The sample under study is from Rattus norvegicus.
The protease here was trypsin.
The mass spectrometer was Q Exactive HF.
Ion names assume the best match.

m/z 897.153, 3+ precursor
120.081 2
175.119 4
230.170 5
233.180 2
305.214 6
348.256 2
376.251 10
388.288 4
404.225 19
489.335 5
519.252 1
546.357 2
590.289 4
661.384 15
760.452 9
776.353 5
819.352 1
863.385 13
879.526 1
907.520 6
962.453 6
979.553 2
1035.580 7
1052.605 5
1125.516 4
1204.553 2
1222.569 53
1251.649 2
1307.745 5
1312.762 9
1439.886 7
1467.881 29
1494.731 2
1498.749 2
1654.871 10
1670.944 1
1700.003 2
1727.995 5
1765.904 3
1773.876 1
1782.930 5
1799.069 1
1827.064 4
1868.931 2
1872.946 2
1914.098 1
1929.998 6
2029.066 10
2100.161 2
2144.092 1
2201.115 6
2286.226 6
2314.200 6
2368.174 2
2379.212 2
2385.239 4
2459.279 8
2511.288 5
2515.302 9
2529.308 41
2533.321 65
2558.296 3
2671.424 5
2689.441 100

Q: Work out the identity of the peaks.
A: 175.119 = y1 +R; 404.225 = y4 +AAS; 519.252 = y5 +D; 590.289 = y6 +A; 776.353 = y8 +GE; 863.385 = y9 +S; 962.453 = y10 +V; 1125.516 = y11 +Y; 1222.569 = y12 +P; 1654.871 = y13 +K[+304.2071]; 1782.930 = y14 +Q; 1929.998 = y15 +F; 2029.066 = y16 +V; 2144.092 = y17 +D; 2201.115 = y18 +G; 2314.200 = y19 +I; 376.251 = b1 +[+304.2071]-A; 489.335 = b2 +I; 546.357 = b3 +G; 661.384 = b4 +D; 760.452 = b5 +V; 907.520 = b6 +F; 1035.580 = b7 +Q; 1467.881 = b8 +K[+304.2071]; 1727.995 = b10 +PY; 1827.064 = b11 +V; 1914.098 = b12 +S; 2100.161 = b14 +GE; 2286.226 = b16 +AD; 1204.553 = y12-18; 1765.904 = y14-17; 348.256 = a1; 879.526 = a6; 1439.886 = a8; 1700.003 = a10; 1799.069 = a11; 2689.441 = precursor; 120.081 = imm F; 305.214 = intact tag

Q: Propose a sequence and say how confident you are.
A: [+304.2071]-AIGDVFQK[+304.2071]PYVSGEADAASR - confident, 99%

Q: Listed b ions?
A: b1, b2, b3, b4, b5, b6, b7, b8, b10, b11, b12, b14 and b16.

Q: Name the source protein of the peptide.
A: Protein phosphatase 1F (Ppm1f, Q9WVR7), residues 323 to 342.

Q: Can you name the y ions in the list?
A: y1, y4, y5, y6, y8, y9, y10, y11, y12, y13, y14, y15, y16, y17, y18 and y19.